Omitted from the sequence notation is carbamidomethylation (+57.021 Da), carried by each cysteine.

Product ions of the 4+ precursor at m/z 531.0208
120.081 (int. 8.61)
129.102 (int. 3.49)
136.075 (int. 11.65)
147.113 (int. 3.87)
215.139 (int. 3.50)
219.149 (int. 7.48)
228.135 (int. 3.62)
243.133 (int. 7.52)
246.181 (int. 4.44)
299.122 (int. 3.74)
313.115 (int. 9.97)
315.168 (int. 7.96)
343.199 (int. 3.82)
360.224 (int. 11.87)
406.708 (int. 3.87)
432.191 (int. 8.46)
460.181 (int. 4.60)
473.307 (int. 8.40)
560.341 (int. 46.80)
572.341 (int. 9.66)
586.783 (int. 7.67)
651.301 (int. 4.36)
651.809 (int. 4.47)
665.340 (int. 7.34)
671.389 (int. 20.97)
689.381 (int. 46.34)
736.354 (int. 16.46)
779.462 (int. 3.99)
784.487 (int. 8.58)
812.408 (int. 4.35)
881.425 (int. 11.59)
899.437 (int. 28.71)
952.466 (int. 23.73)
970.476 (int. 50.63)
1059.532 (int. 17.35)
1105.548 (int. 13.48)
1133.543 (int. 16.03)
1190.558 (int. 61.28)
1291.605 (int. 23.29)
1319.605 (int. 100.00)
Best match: ELREHFSAYGEIESINVK
Assignment confidence: near certain
Precursor mass error: +0.1 ppm | Cleavages seen: 14 of 17 | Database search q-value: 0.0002 | Species: Trichoplusia ni | Stretches of unproven order: E1-L2, R3-H5
Fragment annotation:
120.08: immonium F
129.10: y1-H2O
136.08: immonium Y
147.11: y1
215.14: a2
228.14: int. IN
243.13: b2
246.18: y2
315.17: int. SIN
343.20: y3-NH3
360.22: y3
406.71: b6²⁺
473.31: y4
560.34: y5
586.78: b10-H2O²⁺
651.30: b11-H2O²⁺
651.81: b11-H2O²⁺+i
665.34: b5
689.38: y6
812.41: b6
881.43: b15²⁺
899.44: b7
952.47: b8-H2O
970.48: b8
1105.55: a9
1133.54: b9
1190.56: b10
1291.61: a11
1319.61: b11

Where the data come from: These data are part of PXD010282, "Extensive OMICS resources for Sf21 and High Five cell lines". Species in the dataset: Spodoptera frugiperda and Trichoplusia ni. Sample conditions: strain: High Five; material: cells; extract: tryptic peptides, high pH reversed-phase prefractionated; method: MaxQuant Andromeda peak list, HCD FTMS. Digestion was done with trypsin. Processing: isotope clusters collapsed and converted to charge 1; other peaks left as measured.